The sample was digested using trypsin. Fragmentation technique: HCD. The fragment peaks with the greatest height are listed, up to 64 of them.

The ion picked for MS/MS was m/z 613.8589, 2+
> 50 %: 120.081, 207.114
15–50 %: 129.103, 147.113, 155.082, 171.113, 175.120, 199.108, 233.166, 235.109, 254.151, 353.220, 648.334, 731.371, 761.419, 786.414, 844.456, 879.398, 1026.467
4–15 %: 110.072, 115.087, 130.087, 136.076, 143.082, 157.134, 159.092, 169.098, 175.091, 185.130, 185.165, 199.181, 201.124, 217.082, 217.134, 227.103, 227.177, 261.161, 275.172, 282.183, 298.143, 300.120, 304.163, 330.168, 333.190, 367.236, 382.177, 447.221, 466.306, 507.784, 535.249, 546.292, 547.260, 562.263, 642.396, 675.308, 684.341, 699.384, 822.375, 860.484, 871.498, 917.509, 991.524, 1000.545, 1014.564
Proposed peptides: {"LVPGVILSDGTR": "very strong"}
Modified residues: none
Formula: C54H95N15O17
Calculated mass: 1225.7030 Da
Error: +0.2 ppm
Backbone bonds with an ion: 8 of 11
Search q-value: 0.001
Observed mass: 1225.703 Da
Assignments:
  175.120 y1 +R
  333.190 y3 +GT
  535.249 y5 +SD
  648.334 y6 +L
  761.419 y7 +I
  860.484 y8 +V
  917.509 y9 +G
  1014.564 y10 +P
  507.784 y10^2
  367.236 b4
  466.306 b5 +V
  185.165 a2